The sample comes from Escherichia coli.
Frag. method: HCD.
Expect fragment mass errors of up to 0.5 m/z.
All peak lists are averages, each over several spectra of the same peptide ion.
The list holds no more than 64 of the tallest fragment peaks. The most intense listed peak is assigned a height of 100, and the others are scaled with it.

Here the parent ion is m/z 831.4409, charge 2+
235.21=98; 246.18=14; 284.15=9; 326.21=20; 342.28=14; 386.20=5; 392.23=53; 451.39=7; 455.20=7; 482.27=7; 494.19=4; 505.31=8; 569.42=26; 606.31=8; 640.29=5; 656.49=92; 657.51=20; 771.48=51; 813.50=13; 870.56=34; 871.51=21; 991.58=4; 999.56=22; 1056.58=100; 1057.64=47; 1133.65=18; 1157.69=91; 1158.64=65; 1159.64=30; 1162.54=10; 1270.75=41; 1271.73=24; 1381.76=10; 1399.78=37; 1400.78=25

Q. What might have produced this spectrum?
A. YVELTGEVDSPLLAR [0.99]

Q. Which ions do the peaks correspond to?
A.
| m/z | ion |
|---|---|
| 1056.58 | y10 |
| 235.21 | a2 |
| 656.49 | y6 |
| 1157.69 | y11 |
| 1158.64 | y11 isotope |
| 392.23 | b3 |
| 771.48 | y7 |
| 1057.64 | y10 isotope |
| 1270.75 | y12 |
| 1399.78 | y13 |
| 870.56 | y8 |
| 569.42 | y5 |
| 1400.78 | y13 isotope |
| 1271.73 | y12 isotope |
| 999.56 | y9 |
| 871.51 | y8 isotope |
| 657.51 | y6 isotope |
| 246.18 | y2 |
| 342.28 | y3-NH3 |
| 1381.76 | y13-H2O |
| 1162.54 | a11 |
| 606.31 | b5 |
| 505.31 | b4 |
| 455.20 | y4-NH3 |
| 386.20 | y7++ |

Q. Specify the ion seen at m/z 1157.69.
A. The peak at m/z 1157.69 belongs to y11, i.e. the last 11 residues (TGEVDSPLLAR), charge 1+.